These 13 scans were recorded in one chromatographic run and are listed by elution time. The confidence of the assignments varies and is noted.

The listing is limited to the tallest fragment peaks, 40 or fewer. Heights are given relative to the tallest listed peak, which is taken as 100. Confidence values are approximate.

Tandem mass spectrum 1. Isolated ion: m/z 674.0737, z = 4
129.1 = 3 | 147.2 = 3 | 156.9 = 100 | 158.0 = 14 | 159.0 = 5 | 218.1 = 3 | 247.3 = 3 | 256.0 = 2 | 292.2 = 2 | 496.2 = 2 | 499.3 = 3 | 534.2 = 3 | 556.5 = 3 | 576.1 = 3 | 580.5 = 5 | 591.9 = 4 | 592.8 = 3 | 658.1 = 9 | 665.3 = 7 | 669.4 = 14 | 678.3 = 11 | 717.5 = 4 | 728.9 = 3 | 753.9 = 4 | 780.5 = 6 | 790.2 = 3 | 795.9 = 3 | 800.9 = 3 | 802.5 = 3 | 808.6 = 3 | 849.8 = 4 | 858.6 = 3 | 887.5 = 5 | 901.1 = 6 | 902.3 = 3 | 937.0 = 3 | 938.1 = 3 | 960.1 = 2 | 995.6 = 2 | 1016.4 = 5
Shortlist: unknown

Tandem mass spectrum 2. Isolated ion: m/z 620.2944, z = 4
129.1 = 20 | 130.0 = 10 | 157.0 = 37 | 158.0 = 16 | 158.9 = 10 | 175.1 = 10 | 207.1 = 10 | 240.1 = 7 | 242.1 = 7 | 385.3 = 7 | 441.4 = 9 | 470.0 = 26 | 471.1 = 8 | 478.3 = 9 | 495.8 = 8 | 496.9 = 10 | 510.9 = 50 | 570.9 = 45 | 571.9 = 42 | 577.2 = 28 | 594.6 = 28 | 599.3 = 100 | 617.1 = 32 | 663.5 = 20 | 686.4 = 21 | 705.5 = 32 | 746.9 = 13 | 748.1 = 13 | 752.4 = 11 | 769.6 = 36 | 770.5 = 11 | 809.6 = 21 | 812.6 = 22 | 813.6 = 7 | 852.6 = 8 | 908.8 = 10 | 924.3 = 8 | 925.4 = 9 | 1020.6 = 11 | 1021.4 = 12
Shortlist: no reliable match

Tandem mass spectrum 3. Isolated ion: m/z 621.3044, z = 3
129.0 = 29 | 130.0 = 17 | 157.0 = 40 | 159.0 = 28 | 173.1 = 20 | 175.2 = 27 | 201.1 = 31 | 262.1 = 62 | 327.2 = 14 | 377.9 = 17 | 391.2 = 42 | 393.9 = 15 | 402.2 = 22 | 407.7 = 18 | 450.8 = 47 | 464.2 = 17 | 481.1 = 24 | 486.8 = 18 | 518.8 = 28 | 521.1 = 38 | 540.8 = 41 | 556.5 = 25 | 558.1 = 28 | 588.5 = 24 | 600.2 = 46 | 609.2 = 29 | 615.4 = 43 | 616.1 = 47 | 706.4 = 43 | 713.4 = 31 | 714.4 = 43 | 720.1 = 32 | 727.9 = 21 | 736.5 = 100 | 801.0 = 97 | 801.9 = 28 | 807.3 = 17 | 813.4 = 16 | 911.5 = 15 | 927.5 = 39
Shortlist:
1. NEREREIQSITDESR, good, 95%
Matched peaks:
m/z 175.2: y1
m/z 262.1: y2
m/z 391.2: y3
m/z 720.1: y6
m/z 807.3: y7
m/z 407.7: b6++
m/z 927.5: b7
m/z 464.2: b7++
m/z 736.5: b12++
m/z 801.0: b13++
m/z 157.0: y1-H2O
m/z 615.4: parent-H2O+++

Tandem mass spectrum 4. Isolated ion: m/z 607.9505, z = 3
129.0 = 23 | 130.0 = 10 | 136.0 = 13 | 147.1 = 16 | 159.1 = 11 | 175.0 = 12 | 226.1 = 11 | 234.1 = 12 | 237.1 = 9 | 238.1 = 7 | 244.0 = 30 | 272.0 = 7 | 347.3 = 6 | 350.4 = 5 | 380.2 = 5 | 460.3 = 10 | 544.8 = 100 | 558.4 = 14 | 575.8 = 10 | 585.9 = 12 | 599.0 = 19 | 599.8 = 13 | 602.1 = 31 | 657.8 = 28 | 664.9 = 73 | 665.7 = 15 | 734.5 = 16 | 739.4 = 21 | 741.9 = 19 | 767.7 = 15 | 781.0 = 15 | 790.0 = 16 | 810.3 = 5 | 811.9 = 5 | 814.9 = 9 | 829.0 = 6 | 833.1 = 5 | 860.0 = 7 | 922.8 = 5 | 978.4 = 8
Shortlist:
1. RSREEEWDPEYTPK, good, 90%
Matched peaks:
m/z 147.1: y1
m/z 734.5: y6
m/z 833.1: y13++
m/z 544.8: b8++
m/z 657.8: b10++
m/z 739.4: b11++
m/z 129.0: a1 or y1-H2O
m/z 226.1: y2-H2O or b2-H2O
m/z 244.0: y2 or b2
m/z 781.0: b12-H2O++ or y12-H2O++
m/z 790.0: y12++ or b12++
m/z 602.1: parent-H2O+++
m/z 136.0: Imm-Y
m/z 159.1: Imm-W

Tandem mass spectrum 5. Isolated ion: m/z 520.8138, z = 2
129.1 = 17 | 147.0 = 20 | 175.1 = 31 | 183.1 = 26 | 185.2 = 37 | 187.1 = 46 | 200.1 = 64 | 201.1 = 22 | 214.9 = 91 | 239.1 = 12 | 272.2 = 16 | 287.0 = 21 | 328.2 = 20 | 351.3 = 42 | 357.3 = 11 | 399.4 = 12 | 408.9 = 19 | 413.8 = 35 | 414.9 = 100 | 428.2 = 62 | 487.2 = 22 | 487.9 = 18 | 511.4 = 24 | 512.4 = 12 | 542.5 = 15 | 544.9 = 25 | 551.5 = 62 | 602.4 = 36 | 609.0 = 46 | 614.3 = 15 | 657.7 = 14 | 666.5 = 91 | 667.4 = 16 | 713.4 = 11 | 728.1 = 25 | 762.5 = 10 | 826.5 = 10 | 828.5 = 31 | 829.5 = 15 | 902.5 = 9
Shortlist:
1. TLLVADPRR, good, 85%
Matched peaks:
m/z 175.1: y1
m/z 428.2: y3
m/z 272.2: y4++
m/z 614.3: y5
m/z 713.4: y6
m/z 357.3: y6++
m/z 826.5: y7
m/z 413.8: y7++
m/z 214.9: b2
m/z 328.2: b3
m/z 187.1: a2

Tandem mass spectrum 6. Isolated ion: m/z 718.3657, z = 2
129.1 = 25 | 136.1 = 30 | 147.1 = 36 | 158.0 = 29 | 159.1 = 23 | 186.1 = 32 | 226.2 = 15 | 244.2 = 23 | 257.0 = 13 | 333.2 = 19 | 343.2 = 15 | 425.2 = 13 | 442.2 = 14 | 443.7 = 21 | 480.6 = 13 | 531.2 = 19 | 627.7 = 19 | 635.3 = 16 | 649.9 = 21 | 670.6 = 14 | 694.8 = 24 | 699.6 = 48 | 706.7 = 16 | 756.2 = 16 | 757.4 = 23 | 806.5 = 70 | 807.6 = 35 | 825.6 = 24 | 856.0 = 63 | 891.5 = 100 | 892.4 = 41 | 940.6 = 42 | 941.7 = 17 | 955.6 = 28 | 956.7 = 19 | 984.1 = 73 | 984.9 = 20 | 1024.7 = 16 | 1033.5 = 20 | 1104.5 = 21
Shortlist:
1. M[+15.9949]ALAKAPSVASMDK, tentative, 55%
Matched peaks:
m/z 147.1: y1
m/z 1033.5: y10
m/z 1104.5: y11
m/z 531.2: b5
m/z 129.1: y1-H2O
m/z 244.2: y2-H2O

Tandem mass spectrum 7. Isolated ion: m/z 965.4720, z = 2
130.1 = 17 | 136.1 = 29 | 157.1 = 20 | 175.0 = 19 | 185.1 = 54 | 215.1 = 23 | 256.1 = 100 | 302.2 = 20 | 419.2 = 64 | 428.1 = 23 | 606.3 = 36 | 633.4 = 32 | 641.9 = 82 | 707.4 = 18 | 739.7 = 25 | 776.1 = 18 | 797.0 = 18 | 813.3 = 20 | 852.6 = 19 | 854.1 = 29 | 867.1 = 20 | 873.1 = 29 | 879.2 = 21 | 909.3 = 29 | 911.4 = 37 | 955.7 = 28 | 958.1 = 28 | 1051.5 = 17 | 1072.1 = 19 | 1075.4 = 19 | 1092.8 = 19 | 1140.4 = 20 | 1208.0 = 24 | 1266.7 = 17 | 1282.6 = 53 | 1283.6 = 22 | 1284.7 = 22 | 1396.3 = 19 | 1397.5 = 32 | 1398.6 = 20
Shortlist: no peptide assigned

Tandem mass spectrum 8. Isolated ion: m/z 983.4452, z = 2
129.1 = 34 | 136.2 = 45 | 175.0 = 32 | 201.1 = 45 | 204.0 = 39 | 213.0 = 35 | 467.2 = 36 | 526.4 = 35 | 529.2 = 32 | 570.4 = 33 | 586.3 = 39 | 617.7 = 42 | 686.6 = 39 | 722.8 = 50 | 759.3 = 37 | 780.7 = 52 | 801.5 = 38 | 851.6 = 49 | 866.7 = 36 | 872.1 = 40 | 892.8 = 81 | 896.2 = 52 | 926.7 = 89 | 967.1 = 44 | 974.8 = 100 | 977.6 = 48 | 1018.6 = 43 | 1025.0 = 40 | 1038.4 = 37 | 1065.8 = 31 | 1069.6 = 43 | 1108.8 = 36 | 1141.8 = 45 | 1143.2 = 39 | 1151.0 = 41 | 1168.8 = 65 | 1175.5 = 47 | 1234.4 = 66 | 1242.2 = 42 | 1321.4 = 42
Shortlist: no peptide assigned

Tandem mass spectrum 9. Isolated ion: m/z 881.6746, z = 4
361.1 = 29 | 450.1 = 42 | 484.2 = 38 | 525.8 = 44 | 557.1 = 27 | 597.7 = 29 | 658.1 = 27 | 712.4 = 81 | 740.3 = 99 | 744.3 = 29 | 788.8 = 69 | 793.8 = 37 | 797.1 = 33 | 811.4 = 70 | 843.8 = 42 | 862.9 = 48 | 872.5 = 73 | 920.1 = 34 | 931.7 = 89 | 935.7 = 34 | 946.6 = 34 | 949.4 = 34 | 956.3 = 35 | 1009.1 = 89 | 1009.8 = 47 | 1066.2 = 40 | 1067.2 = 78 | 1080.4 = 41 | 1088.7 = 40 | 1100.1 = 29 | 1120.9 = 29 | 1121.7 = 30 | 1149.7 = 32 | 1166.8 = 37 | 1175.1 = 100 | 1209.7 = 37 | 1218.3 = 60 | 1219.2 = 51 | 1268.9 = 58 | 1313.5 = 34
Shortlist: no confident match

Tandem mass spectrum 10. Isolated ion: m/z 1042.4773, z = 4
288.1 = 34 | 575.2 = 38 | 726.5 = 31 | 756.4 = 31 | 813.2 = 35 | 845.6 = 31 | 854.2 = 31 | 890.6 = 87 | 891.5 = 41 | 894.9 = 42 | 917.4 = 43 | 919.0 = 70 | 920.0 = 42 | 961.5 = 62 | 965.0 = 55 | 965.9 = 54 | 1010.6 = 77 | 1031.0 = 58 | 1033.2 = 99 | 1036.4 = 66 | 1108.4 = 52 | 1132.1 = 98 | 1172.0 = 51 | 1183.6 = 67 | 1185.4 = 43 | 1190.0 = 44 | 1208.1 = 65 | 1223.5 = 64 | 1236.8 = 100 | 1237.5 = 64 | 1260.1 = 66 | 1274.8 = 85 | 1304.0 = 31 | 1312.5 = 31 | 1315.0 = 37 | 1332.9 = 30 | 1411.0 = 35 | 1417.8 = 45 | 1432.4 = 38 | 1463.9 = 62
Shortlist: no reliable match

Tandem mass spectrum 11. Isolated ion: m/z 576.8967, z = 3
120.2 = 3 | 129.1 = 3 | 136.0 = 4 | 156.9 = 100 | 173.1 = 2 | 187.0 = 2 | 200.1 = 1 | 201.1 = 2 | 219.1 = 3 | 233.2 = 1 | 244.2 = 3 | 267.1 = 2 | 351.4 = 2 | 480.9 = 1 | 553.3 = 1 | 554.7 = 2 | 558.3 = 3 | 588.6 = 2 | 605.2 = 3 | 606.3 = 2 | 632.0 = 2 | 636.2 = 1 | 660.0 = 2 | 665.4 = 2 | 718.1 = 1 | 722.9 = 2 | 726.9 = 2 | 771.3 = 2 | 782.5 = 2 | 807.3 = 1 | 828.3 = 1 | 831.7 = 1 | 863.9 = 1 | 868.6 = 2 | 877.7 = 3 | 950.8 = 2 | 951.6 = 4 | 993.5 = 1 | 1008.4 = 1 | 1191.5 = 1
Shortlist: none found

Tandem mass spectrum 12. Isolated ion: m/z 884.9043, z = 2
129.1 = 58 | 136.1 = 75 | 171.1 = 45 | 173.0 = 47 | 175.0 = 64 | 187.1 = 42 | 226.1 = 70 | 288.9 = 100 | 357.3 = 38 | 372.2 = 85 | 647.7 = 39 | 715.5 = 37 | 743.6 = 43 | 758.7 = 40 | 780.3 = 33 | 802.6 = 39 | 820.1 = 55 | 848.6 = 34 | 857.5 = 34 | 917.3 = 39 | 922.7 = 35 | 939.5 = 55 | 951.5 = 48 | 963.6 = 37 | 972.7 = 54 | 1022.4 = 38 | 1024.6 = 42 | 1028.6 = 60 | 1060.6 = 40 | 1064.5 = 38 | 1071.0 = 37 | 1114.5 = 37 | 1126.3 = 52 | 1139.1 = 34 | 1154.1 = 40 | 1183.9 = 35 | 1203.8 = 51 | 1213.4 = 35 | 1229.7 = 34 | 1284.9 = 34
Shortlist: not identified

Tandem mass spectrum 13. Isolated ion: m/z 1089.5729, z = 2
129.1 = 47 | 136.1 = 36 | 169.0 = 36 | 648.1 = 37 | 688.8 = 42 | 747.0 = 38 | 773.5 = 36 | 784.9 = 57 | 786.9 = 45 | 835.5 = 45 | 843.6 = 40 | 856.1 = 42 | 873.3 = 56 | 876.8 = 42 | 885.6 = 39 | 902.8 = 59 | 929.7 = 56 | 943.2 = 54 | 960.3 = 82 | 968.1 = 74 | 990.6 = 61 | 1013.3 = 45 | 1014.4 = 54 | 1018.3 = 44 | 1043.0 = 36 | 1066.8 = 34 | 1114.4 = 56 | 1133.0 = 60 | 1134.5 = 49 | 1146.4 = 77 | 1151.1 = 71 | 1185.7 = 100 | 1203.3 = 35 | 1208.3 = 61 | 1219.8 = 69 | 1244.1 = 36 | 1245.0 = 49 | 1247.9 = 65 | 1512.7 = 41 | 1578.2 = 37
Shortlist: unidentified

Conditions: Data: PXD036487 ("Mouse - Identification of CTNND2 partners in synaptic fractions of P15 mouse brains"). Source organism: Mus musculus. Brain subcellular fractionation gave CHAPS-solubilised synaptic membranes; co-IP used anti-CTNND2 or IgG cross-linked to protein G magnetic beads; on-bead trypsin/LysC digestion; C18 StageTip desalting; LC-MS/MS on an Orbitrap Fusion. Recorded for this sample: strain: Swiss; material: brain synaptic membrane fraction; time: postnatal day 15. Peptides were generated by digestion with trypsin. Fragment spectra were generated by HCD and measured on Orbitrap Fusion. Low-resolution MS/MS; allow 0.5 m/z on fragment masses.